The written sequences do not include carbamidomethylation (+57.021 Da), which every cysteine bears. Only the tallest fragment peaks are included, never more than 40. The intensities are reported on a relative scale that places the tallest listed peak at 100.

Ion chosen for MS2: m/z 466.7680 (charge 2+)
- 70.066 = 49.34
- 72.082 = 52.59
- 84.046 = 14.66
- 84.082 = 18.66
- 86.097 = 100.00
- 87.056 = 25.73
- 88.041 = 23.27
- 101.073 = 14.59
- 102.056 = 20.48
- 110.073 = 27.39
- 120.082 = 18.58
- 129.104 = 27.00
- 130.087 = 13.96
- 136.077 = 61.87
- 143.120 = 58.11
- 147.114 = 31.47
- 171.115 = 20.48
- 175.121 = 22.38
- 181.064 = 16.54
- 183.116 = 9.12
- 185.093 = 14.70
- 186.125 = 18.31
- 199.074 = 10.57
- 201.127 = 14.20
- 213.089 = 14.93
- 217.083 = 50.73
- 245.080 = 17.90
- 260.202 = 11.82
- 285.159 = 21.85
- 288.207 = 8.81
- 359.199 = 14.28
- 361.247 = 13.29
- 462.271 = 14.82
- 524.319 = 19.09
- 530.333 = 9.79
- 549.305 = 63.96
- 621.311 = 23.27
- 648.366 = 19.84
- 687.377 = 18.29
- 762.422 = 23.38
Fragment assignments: {"175.121": "y1", "462.271": "y4", "549.305": "y5", "648.366": "y6", "762.422": "y7", "171.115": "b2", "285.159": "b3", "143.120": "a2", "72.082": "imm. V", "86.097": "imm. L/I", "87.056": "imm. N"}
Sequences that fit:
#1 GLNVSSISR (confidence 99%)
PTMs: none | Theoretical neutral mass: 931.5087 Da | Backbone bonds with an ion: 5 of 8 | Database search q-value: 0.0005 | Protein match: SAP domain-containing ribonucleoprotein (SARNP, P82979) | Residues: 158-166 | Species: Homo sapiens | Observed mass: 931.521 Da | Termini: one end was not made by the enzyme

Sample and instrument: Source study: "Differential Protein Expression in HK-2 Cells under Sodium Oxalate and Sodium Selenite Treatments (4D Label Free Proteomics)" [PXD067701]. In terms of species, the sample is from Homo sapiens. Experimental condition: strain: HK-2; material: cells; treatment: sodium oxalate. Proteolytic enzyme: trypsin. MS2 spectra: HCD, acquired on Q Exactive.